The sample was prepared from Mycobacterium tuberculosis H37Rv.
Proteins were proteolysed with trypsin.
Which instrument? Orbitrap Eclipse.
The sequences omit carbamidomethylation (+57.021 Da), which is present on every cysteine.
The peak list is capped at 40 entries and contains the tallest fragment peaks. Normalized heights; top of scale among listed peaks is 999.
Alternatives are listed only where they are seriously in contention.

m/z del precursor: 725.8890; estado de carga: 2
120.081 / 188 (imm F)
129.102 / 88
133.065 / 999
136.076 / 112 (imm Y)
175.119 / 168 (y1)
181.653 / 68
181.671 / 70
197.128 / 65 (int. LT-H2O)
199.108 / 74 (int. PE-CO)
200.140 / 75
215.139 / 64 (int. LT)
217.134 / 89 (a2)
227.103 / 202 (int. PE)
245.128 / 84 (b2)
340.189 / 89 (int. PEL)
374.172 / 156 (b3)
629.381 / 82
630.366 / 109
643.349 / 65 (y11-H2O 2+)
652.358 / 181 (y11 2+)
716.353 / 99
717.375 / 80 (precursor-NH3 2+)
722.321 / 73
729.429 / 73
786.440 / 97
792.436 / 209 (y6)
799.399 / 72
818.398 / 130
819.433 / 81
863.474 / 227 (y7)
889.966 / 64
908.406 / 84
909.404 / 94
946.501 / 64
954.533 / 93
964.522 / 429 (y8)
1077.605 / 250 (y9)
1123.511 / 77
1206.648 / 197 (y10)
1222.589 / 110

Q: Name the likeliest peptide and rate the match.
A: FPELTAYQVINR, 99%

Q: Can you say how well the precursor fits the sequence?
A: Error in ppm: +1.3 (calculated m/z 725.8881).

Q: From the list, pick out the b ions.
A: b2 and b3.

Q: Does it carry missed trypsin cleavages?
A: Count: 0.